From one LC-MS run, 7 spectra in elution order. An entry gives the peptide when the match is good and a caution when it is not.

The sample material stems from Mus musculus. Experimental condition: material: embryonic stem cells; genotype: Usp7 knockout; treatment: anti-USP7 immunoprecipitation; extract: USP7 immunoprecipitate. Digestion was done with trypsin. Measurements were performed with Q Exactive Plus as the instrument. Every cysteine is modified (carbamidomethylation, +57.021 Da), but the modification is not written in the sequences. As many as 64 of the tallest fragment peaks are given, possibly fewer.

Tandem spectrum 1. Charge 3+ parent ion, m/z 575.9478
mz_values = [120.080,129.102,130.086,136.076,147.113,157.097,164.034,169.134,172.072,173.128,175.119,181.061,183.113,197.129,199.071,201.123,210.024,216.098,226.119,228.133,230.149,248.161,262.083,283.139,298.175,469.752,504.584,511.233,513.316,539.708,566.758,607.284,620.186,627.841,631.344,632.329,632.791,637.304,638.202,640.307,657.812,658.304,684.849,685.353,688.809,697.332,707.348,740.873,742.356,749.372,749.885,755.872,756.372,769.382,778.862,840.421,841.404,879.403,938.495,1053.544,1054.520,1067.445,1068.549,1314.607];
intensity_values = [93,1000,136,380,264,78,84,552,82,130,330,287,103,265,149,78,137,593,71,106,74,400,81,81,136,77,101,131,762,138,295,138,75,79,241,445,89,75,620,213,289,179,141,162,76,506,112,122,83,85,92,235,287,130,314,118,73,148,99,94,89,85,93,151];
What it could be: no reliable match
Neutral mass: 1724.822 Da

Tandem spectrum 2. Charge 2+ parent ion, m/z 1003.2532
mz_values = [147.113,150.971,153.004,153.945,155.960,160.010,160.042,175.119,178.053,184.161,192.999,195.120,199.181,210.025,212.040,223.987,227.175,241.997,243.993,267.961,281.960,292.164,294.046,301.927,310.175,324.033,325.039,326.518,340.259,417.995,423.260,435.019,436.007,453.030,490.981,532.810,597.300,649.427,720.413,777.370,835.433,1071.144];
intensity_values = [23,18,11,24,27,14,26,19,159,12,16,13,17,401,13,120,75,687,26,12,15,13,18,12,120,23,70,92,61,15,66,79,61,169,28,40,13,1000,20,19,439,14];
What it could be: not identified
Neutral mass: 2004.492 Da

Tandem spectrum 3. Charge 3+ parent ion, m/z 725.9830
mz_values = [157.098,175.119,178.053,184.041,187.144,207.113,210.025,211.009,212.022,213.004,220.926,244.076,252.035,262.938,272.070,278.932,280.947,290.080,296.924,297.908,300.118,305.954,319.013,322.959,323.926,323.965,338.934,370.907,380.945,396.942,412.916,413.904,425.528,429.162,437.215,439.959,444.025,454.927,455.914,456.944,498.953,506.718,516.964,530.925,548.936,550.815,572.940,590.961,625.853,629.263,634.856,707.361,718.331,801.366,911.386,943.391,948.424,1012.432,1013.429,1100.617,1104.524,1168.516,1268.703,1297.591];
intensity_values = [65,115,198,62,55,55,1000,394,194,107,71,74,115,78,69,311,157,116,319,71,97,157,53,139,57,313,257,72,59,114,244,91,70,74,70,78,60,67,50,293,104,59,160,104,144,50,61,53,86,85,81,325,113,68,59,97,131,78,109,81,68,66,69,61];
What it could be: unassigned
Neutral mass: 2174.927 Da

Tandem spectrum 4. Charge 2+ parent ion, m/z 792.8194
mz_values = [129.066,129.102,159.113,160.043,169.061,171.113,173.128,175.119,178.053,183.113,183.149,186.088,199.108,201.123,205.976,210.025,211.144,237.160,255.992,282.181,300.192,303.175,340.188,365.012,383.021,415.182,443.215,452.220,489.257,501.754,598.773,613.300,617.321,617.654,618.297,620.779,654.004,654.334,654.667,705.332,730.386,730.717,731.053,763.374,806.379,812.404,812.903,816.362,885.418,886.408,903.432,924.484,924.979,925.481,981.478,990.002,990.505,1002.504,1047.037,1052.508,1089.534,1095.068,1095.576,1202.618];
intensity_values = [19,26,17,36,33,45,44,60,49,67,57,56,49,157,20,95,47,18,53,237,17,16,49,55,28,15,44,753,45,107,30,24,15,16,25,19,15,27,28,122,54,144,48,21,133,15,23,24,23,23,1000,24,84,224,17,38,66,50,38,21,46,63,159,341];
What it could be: unassigned
Neutral mass: 1583.624 Da

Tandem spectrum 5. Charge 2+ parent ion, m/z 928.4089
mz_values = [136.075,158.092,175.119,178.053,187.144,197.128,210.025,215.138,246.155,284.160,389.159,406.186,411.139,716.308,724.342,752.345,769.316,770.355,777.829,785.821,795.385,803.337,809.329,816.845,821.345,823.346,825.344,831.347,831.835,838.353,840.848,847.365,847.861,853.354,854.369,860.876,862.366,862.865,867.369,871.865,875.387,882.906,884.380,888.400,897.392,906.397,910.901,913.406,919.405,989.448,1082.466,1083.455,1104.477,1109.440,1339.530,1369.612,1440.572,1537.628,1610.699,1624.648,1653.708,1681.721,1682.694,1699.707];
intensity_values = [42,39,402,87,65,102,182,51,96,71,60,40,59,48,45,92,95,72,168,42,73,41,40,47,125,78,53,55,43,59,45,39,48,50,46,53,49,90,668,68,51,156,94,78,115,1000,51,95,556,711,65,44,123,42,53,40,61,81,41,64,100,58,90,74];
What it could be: no reliable match
Neutral mass: 1854.803 Da

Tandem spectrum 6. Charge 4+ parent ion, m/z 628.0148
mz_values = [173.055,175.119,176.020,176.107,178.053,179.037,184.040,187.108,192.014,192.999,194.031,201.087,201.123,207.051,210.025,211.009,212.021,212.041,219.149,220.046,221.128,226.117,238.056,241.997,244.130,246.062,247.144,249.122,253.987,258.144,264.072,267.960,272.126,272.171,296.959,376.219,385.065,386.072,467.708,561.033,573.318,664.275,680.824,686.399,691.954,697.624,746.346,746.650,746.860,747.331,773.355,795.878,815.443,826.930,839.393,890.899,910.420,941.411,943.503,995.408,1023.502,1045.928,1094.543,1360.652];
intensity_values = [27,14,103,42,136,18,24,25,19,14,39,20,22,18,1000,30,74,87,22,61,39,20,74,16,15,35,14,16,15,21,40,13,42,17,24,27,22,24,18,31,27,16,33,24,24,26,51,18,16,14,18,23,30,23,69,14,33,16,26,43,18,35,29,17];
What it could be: none found
Neutral mass: 2508.030 Da

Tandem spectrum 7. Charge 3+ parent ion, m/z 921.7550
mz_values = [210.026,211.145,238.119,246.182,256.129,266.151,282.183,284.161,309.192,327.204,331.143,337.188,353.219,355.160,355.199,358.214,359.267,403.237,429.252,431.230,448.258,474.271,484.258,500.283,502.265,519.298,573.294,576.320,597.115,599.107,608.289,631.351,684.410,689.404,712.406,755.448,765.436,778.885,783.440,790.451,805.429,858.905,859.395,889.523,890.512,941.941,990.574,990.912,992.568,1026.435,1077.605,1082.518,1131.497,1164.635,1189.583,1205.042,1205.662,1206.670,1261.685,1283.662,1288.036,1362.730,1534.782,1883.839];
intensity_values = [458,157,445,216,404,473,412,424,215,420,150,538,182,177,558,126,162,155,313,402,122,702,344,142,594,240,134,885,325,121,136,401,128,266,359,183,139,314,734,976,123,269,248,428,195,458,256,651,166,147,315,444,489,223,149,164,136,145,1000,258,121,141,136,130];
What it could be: unknown
Neutral mass: 2762.243 Da